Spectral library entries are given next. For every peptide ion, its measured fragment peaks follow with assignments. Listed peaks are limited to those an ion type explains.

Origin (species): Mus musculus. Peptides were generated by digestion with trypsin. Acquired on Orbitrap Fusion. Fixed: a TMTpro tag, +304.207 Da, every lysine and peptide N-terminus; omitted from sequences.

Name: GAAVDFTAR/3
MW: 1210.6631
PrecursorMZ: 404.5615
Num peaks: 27
112.09 4 immonium R-NH3
120.08 29 immonium F
145.10 7 TA-CO internal
158.09 17 y1-NH3
173.09 7 TA internal
175.12 36 y1
187.11 4 VD-CO internal
215.10 4 VD internal
229.13 11 y2-NH3
235.11 29 DF-CO internal
246.16 8 y2
263.10 8 DF internal
305.22 6 intact tag
329.19 8 y3-H2O
330.18 10 y3-NH3
347.20 23 y3
362.24 40 b1
433.27 100 b2
476.26 9 y4-H2O
476.32 22 a3
494.27 30 y4
504.31 65 b3
591.29 4 y5-H2O
592.27 4 y5-NH3
603.38 3 b4
609.30 31 y5
718.41 6 b5
Confidence: 99%

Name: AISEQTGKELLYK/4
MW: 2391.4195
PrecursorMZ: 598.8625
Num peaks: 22
136.08 27 immonium Y
199.07 10 SE-H2O internal
217.08 18 SE internal
230.12 12 QT internal
305.22 48 intact tag
307.70 10 y2 2+
348.26 16 a1
376.25 68 b1
451.32 87 y1
489.34 92 b2
490.33 27 GK internal
558.36 35 b3-H2O
576.37 39 b3
591.38 24 TGK internal
614.39 100 y2
619.38 27 GKE internal
705.41 43 b4
712.42 15 b8 2+
720.42 13 TGKE internal
727.47 35 y3
776.95 22 b9 2+
833.48 14 b5
Confidence: 99%

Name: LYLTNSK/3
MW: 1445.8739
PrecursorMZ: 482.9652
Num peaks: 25
136.08 28 immonium Y
174.09 3 NS-CO internal
198.09 1 TN-H2O internal
202.08 1 NS internal
216.10 4 TN internal
269.68 1 y2 2+
305.22 27 intact tag
317.70 1 y3-H2O 2+
318.19 2 y3-NH3 2+
390.30 24 a1
418.30 100 b1
451.32 30 y1
520.34 3 y2-H2O
538.35 26 y2
553.37 16 a2
581.36 99 b2
634.38 3 y3-H2O
635.37 15 y3-NH3
652.40 13 y3
666.45 7 a3
694.45 19 b3
736.42 5 y4-NH3
753.45 3 y4
777.49 6 b4-H2O
795.49 2 b4
Confidence: 99%

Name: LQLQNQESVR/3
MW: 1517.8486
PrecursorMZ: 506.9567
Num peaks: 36
158.09 6 y1-NH3
159.11 4 SV-CO internal
175.12 25 y1
187.11 3 SV internal
242.15 4 QL internal
243.11 8 QN internal
257.16 5 y2-NH3
258.11 2 QE internal
274.19 6 y2
305.21 25 intact tag
344.19 3 y3-NH3
354.14 3 NQE-H2O internal
361.22 24 y3
372.15 3 NQE internal
390.30 20 a1
418.30 92 b1
472.25 5 y4-H2O
473.24 2 y4-NH3
490.26 23 y4
518.36 12 a2
529.33 5 b2-NH3
546.36 100 b2
600.31 4 y5-H2O
601.29 10 y5-NH3
618.32 16 y5
631.45 5 a3
642.42 2 b3-NH3
659.44 18 b3
715.34 15 y6-NH3
732.36 48 y6
787.50 4 b4
842.41 3 y7-H2O
843.40 20 y7-NH3
860.42 14 y7
956.48 3 y8-NH3
973.51 5 y8
Confidence: 99%

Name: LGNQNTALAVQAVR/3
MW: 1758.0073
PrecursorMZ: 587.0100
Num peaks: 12
175.12 54 y1
299.17 32 AVQ internal
305.22 31 intact tag
418.30 55 b1
473.29 30 y4
475.32 54 b2
572.35 64 y5
589.36 61 b3
643.39 80 y6
717.42 55 b4
756.48 100 y7
827.51 56 y8
Confidence: 99%